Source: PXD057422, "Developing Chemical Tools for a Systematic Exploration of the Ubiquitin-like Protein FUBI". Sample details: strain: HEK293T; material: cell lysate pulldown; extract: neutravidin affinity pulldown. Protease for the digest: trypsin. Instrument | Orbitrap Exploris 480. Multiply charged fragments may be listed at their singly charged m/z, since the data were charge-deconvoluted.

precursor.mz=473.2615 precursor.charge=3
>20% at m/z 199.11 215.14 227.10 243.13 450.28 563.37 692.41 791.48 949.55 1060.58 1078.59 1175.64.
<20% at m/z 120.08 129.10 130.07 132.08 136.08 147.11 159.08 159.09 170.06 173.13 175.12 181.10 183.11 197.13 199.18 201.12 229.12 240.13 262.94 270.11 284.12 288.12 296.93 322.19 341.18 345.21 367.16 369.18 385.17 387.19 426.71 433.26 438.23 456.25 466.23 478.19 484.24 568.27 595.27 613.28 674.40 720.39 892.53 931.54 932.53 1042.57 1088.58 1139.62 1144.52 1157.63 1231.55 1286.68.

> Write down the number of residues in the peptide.
12 amino acid residues.

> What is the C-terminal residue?
Arginine, i.e. R.

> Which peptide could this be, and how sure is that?
LEPEGTVEIKFR
Confidence in the match: 99%

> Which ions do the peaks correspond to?
175.12 [y1] | 322.19 [y2] | 450.28 [y3] | 563.37 [y4] | 692.41 [y5] | 791.48 [y6] | 892.53 [y7] | 949.55 [y8] | 1078.59 [y9] | 1175.64 [y10] | 243.13 [b2] | 433.26 [y3-NH3] | 674.40 [y5-H2O] | 931.54 [y8-H2O] | 932.53 [y8-NH3] | 1060.58 [y9-H2O] | 1157.63 [y10-H2O] | 1286.68 [y11-H2O] | 215.14 [a2] | 159.08 [int. GT] | 173.13 [int. TV-CO] | 183.11 [int. TV-H2O] | 199.11 [int. EP-CO] | 201.12 [int. TV] | 227.10 [int. EP] | 229.12 [int. VE] | 270.11 [int. EGT-H2O] | 284.12 [int. PEG] | 288.12 [int. EGT] | 385.17 [int. PEGT] | 387.19 [int. EGTV] | 484.24 [int. PEGTV] | 613.28 [int. PEGTVE] | 120.08 [immonium F]

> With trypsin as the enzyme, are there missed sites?
1: after K10.